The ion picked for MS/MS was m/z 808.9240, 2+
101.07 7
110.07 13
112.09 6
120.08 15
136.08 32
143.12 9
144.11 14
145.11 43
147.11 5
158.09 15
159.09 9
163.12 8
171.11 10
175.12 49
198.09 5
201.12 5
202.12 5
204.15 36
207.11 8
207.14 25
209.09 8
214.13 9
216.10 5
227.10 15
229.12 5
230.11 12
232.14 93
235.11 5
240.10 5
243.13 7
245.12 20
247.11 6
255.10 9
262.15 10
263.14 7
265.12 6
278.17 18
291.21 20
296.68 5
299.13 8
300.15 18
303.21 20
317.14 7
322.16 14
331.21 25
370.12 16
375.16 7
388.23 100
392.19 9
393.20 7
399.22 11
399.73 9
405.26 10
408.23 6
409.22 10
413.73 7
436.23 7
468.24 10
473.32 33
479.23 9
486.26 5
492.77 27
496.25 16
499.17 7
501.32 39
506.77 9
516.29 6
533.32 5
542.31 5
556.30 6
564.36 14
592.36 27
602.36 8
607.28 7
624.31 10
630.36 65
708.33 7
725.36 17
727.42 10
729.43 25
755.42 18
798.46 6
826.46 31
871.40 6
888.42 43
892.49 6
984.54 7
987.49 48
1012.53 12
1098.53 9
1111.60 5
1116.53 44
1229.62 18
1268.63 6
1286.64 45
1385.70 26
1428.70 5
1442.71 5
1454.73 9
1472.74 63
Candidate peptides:
- [iTRAQ4plex]-SVGLEVYTQSFSR [confident]
Molecular formula: C69[13C]3H113N18[15N]O23 | Monoisotopic mass: 1615.8328 Da | Bonds covered: 12 of 12 | Source protein: GPI-anchor transamidase component GPAA1 (Gpaa1, Q9WTK3) | Order not fixed by the main ion series: none
Matched peaks:
388.23: b3
232.14: b1
630.36: b5
175.12: y1
987.49: y8
1286.64: y11
1116.53: y9
145.11: cleaved tag
888.42: y7
501.32: b4
204.15: a1
473.32: a4
136.08: imm Y
1385.70: y12
729.43: b6
331.21: b2
245.12: y2-NH3
303.21: a2
300.15: GLE internal
1229.62: y10
725.36: y6
496.25: y4
120.08: imm F
158.09: y1-NH3
230.11: TQ internal
399.22: VGLE internal
171.11: GL internal
624.31: y5
409.22: y3
262.15: y2
392.19: y3-NH3
479.23: y4-NH3
1098.53: y9-H2O
143.12: GL-CO internal
299.13: TQS-H2O internal
602.36: a5
207.11: SF-CO internal
243.13: LE internal
708.33: y6-NH3
263.14: VY internal
317.14: TQS internal
101.07: imm Q
607.28: y5-NH3
871.40: y7-NH3
1268.63: y11-H2O
265.12: YT internal
247.11: YT-H2O internal
112.09: imm R-NH3
892.49: b7
216.10: QS internal
201.12: EV-CO internal
202.12: TQ-CO internal
235.11: SF internal
229.12: EV internal
198.09: QS-H2O internal

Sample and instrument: Organism of origin: Mus musculus. Experimental condition: material: sperm; itraq mix: Cmtm4 knockout and wild type. The digesting enzyme was trypsin. Instrument | Q Exactive.